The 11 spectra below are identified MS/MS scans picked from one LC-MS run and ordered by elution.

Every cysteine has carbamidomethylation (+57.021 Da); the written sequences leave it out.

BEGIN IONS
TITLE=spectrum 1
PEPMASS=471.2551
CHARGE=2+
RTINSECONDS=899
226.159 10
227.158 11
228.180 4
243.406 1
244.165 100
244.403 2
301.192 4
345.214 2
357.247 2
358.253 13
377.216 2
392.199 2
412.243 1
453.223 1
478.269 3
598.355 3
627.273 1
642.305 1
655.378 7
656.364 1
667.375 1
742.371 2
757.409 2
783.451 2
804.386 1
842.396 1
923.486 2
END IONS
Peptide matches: {"ASQGPGVTPK": 0.99}
Mass error: -2.3 ppm | Observed mass: 940.496 Da
Fragment annotation: y2 at 244.165; y3 at 345.214; y6 at 598.355; y7 at 655.378

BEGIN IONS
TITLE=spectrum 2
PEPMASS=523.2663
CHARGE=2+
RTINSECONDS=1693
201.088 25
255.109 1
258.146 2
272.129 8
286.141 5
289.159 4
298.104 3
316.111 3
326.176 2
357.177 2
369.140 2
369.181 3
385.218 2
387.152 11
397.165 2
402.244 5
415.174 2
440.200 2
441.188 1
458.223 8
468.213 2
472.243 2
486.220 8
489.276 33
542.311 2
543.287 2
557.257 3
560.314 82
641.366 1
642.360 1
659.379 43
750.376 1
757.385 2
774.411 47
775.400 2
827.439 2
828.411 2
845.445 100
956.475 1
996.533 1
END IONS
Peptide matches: {"AEADVASLNR": 0.99}
Mass error: -1.9 ppm | Observed mass: 1044.518 Da
Fragment annotation: b2 at 201.088; internal VAS at 258.146; b3 at 272.129; internal ADV at 286.141; y2 at 289.159; internal EAD-H2O at 298.104; internal EAD at 316.111; internal ADVA at 357.177; b4-H2O at 369.140; y3-NH3 at 385.218; b4 at 387.152; y3 at 402.244; a5 at 458.223; b5-H2O at 468.213; y4-NH3 at 472.243; b5 at 486.220; y4 at 489.276; y5-H2O at 542.311; y5-NH3 at 543.287; b6 at 557.257; y5 at 560.314; y6-H2O at 641.366; y6-NH3 at 642.360; y6 at 659.379; b8 at 757.385; y7 at 774.411; y8-H2O at 827.439; y8-NH3 at 828.411; y8 at 845.445; y9-H2O at 956.475

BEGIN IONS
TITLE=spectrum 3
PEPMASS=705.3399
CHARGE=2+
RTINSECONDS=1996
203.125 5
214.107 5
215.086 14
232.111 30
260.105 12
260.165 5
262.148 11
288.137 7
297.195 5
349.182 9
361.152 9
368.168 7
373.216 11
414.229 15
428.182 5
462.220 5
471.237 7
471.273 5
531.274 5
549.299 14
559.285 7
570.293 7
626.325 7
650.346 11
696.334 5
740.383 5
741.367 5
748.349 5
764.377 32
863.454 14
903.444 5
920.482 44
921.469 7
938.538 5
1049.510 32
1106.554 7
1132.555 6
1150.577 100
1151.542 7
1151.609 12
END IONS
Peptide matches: {"CVTEGVNTLSSSR": 0.99}
Mass error: +2.6 ppm | Observed mass: 1408.665 Da
Fragment annotation: a2 at 232.111; b2 at 260.105; y2 at 262.148; y3 at 349.182; b3 at 361.152; y5 at 549.299; y6 at 650.346; prec-H2O^2+ at 696.334; y7 at 764.377; y8 at 863.454; y9-NH3 at 903.444; y9 at 920.482; y10 at 1049.510; y11-H2O at 1132.555; y11 at 1150.577

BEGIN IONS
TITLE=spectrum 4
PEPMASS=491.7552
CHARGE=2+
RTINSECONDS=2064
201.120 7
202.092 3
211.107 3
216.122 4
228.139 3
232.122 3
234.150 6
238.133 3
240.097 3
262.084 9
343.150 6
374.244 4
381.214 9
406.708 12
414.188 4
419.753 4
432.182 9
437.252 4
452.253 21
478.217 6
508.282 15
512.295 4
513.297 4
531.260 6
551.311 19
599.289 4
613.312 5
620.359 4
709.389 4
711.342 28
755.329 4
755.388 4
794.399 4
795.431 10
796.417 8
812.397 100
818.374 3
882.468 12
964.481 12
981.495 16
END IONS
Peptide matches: {"AVTCVAFSK": 0.99}
Mass error: +0.5 ppm | Observed mass: 981.496 Da
Fragment annotation: internal TC at 262.084; y3 at 381.214; y7^2+ at 406.708; b4-H2O at 414.188; y4 at 452.253; b5 at 531.260; y5 at 551.311; y6 at 711.342; y7-H2O at 794.399; y7 at 812.397; b8-H2O at 818.374

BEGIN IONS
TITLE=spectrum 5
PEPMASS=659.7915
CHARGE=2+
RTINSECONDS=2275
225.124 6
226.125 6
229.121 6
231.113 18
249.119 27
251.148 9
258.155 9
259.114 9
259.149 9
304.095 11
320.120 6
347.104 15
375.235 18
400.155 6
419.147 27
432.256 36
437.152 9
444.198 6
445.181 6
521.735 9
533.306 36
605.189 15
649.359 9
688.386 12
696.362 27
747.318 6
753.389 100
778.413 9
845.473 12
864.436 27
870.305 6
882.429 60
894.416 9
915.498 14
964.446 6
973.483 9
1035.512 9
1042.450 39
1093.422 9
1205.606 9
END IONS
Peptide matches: {"EFCEGYTGVTR": 0.99}
Mass error: +1.9 ppm | Observed mass: 1317.568 Da
Fragment annotation: a2 at 249.119; y2-H2O at 258.155; internal CEG at 347.104; y3 at 375.235; y4 at 432.256; b3 at 437.152; y9^2+ at 521.735; y5 at 533.306; y6 at 696.362; y7 at 753.389; y8-H2O at 864.436; y8 at 882.429; y9 at 1042.450

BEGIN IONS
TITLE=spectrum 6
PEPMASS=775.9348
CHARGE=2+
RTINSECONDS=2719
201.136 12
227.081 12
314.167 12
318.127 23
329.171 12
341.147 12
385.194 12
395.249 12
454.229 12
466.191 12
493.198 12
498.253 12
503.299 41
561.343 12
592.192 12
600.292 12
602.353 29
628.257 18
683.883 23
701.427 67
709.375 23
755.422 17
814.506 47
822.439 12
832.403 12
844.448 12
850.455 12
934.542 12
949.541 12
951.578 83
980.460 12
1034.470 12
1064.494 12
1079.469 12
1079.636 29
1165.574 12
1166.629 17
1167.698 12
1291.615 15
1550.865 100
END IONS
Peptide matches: {"LAEASQHLVVLTGGR": 0.99}
Mass error: -1.7 ppm | Observed mass: 1549.855 Da
Fragment annotation: b3 at 314.167; b5-H2O at 454.229; y5 at 503.299; b6 at 600.292; y6 at 602.353; y13^2+ at 683.883; y7 at 701.427; y8 at 814.506; b8 at 850.455; y9-NH3 at 934.542; y9 at 951.578; y10 at 1079.636; prec at 1550.865

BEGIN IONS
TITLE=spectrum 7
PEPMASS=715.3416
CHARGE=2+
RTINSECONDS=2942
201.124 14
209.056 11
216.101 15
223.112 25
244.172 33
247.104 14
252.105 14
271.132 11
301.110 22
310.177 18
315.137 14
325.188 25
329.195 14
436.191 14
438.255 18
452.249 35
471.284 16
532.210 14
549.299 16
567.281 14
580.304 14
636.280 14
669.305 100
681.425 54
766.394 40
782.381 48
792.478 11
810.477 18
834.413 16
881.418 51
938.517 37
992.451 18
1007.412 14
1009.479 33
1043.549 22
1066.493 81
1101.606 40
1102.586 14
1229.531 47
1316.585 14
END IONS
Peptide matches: {"ISYGQDWQAAYK": 0.99}
Mass error: +0.9 ppm | Observed mass: 1428.669 Da
Fragment annotation: b2 at 201.124; y2 at 310.177; y4 at 452.249; y5 at 580.304; y6 at 766.394; y7 at 881.418; y8-NH3 at 992.451; y8 at 1009.479; y9 at 1066.493; y11 at 1316.585

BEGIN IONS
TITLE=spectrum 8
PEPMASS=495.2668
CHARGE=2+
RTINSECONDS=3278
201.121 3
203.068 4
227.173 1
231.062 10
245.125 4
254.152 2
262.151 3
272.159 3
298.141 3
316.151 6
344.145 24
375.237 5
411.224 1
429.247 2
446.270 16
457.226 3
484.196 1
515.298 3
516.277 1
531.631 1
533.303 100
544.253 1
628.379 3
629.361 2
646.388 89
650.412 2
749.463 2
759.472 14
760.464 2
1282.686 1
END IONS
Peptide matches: {"DDIISALSR": 0.99}
Mass error: +0.1 ppm | Observed mass: 988.519 Da
Fragment annotation: a2 at 203.068; internal II at 227.173; b2 at 231.062; y2-NH3 at 245.125; internal ISA-H2O at 254.152; y2 at 262.151; internal ISA at 272.159; a3 at 316.151; b3 at 344.145; y3 at 375.237; y4-NH3 at 429.247; y4 at 446.270; b4 at 457.226; y5-H2O at 515.298; y5-NH3 at 516.277; y5 at 533.303; b5 at 544.253; y6-H2O at 628.379; y6-NH3 at 629.361; y6 at 646.388; y7 at 759.472

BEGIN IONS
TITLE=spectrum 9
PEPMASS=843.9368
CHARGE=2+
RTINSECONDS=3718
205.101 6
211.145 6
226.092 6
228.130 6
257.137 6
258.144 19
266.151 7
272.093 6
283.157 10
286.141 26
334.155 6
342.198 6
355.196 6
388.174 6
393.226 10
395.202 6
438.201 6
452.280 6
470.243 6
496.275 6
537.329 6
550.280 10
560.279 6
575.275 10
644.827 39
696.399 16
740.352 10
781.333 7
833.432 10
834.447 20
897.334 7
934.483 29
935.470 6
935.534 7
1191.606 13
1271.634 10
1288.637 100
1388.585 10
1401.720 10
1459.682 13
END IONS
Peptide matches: {"DGLLPEQTHFVGFAR": 0.90}
Mass error: +3.8 ppm | Observed mass: 1685.859 Da
Fragment annotation: internal LP at 211.145; a3 at 258.144; b3 at 286.141; y3 at 393.226; b5 at 496.275; y11^2+ at 644.827; y7 at 833.432; y8 at 934.483; y10 at 1191.606; y11-NH3 at 1271.634; y11 at 1288.637; y12 at 1401.720

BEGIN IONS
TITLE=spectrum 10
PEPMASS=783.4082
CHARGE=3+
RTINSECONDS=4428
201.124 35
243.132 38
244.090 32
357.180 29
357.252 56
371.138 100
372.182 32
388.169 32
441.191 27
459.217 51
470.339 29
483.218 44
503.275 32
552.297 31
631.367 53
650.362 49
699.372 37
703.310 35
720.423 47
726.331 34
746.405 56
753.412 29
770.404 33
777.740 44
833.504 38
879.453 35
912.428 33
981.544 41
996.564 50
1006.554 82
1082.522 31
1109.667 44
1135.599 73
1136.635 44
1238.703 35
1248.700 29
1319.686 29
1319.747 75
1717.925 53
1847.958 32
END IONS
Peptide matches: {"QMQLENVSVALEFLDKENIK": 0.90}
Mass error: -2.8 ppm | Observed mass: 2347.203 Da
Fragment annotation: b3-NH3 at 371.138; b3 at 388.169; y4 at 503.275; y5 at 631.367; b6-H2O at 726.331; y6 at 746.405; y13^2+ at 753.412; prec-NH3^3+ at 777.740; b8-H2O at 912.428; y8 at 1006.554; b10-H2O at 1082.522; y9 at 1135.599; y10 at 1248.700; y16 at 1847.958

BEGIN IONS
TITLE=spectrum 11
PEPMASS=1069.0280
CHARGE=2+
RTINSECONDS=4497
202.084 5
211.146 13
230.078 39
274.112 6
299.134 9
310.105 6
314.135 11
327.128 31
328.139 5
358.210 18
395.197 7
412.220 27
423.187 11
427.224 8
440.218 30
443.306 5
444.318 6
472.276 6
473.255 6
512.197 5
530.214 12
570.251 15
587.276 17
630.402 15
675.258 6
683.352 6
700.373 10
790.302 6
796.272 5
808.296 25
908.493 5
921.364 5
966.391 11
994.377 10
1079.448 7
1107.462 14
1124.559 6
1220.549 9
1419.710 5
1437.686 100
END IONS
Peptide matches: {"DNPIFLPTDSEYDWLLAK": 0.99}
Mass error: -0.0 ppm | Observed mass: 2136.041 Da
Fragment annotation: a2 at 202.084; internal PI at 211.146; b2 at 230.078; a3 at 299.134; b3-NH3 at 310.105; internal PTD at 314.135; b3 at 327.128; internal PIF at 358.210; a4 at 412.220; b4-NH3 at 423.187; b4 at 440.218; y4 at 444.318; internal PTDSE at 530.214; b5-NH3 at 570.251; b5 at 587.276; y5 at 630.402; b6-NH3 at 683.352; b6 at 700.373; y7 at 908.493; y9 at 1124.559; y12 at 1437.686

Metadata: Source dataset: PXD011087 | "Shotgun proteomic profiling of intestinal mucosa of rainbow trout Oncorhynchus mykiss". organism=Oncorhynchus mykiss. Posterior intestinal mucosa scraped, pooled from 3 fish, lysed in urea/thiourea/CHAPS buffer, FASP digestion with trypsin/Lys-C, iRT peptides spiked; microflow C18 LC on TripleTOF 5600+, information-dependent acquisition (Top-40) for library, SWATH for quantification. Experimental condition: material: posterior intestinal mucosa; treatment: Yersinia ruckeri biotype 1 (CSF007-82) bath exposure; time: 3 days post exposure; extract: FASP tryptic digest. Proteins were proteolysed with trypsin. Instrument = TripleTOF 5600.